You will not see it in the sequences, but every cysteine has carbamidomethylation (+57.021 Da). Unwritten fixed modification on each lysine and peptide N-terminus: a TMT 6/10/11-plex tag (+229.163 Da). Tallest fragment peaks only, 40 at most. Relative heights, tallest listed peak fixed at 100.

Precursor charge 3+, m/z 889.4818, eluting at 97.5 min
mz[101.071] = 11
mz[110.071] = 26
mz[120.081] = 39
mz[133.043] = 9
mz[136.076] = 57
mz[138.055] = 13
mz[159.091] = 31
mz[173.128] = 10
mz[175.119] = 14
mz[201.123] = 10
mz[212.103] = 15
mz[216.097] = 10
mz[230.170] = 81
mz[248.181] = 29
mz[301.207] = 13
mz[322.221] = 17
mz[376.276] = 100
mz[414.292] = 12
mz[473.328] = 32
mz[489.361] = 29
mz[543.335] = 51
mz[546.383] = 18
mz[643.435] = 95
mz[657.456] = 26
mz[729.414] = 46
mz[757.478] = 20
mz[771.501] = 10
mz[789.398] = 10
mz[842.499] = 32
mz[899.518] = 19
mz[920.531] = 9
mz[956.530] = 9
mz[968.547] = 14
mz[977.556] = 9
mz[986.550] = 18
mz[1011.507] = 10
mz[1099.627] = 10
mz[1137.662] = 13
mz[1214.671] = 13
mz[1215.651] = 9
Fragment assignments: 376.276 (y1 +K); 489.361 (y2 +L); 546.383 (y3 +G); 301.207 (b1 +A); 414.292 (b2 +L); 543.335 (b3 +E); 729.414 (b4 +W); 842.499 (b5 +L); 899.518 (b6 +G); 986.550 (b7 +S); 1099.627 (b8 +I); 1214.671 (b9 +D); 968.547 (b7-H2O); 173.128 (internal-SI-CO); 201.123 (internal-SI); 216.097 (internal-NT); 101.071 (imm(Q)); 136.076 (imm(Y)); 159.091 (imm(W)); 230.170 (intact tag)
Suggested sequence: ALEWLGSIDTGGNTAYNQGLK
Conf.: near certain
Modifications: only the fixed ones | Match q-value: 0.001 | Species: Bos taurus | Observed mass: 2665.424 Da | Stretches of unproven order: T10-Q18

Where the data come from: organism=Bos taurus. Recorded for this sample: material: serum; time: 12-24 h after calving; mixed groups: retained placenta and physiologic puerperium samples plus pooled internal standard. The peptides result from digestion with trypsin. The measurements were made on Q Exactive.